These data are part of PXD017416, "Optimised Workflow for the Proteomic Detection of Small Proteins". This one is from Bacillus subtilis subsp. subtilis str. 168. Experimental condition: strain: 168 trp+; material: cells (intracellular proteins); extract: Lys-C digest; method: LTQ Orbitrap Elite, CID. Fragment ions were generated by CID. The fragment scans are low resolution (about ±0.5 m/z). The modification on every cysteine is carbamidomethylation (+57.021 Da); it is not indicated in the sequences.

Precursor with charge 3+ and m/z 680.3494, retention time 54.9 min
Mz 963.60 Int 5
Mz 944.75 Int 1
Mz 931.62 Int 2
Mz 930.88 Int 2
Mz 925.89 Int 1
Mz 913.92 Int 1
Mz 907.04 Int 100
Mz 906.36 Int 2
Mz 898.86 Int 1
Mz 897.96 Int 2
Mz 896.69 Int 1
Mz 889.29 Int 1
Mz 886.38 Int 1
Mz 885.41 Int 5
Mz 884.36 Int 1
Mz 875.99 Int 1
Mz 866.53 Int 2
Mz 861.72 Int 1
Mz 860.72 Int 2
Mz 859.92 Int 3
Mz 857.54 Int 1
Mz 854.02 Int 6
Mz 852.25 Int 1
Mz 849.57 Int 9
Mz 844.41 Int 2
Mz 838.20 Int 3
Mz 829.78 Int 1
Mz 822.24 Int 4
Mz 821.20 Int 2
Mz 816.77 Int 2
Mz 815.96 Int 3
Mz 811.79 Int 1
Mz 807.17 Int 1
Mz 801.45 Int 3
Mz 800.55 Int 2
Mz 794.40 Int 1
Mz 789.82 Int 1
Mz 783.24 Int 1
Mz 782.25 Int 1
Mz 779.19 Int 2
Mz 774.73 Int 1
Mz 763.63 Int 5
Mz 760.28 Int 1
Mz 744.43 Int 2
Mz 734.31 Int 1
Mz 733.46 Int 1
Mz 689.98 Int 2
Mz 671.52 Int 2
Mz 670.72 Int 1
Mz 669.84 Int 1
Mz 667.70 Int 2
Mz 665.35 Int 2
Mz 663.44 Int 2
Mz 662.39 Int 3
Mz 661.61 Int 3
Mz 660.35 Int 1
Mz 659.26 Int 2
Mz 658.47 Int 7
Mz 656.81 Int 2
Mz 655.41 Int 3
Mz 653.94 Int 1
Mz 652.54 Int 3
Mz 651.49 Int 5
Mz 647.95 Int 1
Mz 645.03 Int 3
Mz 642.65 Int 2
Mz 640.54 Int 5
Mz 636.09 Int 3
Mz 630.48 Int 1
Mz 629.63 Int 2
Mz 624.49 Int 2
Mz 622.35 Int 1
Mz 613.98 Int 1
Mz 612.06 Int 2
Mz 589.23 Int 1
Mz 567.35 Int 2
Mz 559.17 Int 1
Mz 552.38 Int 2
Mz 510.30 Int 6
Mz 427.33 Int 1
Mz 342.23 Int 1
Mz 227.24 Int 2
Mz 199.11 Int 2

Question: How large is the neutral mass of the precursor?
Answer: (m/z − 1.00728) × 3 = 2038.026 Da.

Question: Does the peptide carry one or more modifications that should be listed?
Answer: No, none to report.

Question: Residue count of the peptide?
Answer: A total of 17 residues.

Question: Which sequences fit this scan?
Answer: LIDGDFVAEVNRLYQMR (firm)

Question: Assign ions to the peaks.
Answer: {"y15++": 907.04, "y14++": 849.57, "y10++": 640.54, "y12++": 763.63, "b12++": 665.35, "y11++": 689.98}